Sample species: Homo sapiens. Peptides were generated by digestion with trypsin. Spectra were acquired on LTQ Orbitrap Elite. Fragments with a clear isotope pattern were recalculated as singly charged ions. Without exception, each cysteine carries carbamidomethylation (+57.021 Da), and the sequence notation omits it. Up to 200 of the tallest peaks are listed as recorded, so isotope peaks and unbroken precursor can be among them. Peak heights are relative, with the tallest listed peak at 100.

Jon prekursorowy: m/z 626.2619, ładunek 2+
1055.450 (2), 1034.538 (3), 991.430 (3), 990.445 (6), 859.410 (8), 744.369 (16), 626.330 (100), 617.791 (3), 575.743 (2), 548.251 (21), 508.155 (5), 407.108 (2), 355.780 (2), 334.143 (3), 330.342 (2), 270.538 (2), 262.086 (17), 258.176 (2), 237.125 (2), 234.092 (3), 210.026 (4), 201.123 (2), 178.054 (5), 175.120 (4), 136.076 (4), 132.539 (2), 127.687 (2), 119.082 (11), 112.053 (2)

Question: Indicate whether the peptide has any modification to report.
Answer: No modification to report.

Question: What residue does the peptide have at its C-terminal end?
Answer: K, lysine.

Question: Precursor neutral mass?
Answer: By the relation M = (m/z − 1.00728) × 2, M is 1250.509 Da.

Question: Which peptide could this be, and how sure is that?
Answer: TCMDPVPSCGK - 99%

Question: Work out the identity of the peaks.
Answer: 548.251 is y5, 262.086 is b2, 744.369 is y7, 859.410 is y8, 990.445 is y9, 508.155 is b4, 234.092 is a2, 407.108 is CMD internal, 575.743 is y10++

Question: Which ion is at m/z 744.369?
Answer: m/z 744.369 is identified as y7, representing the last 7 residues (PVPSCGK), charge 1+.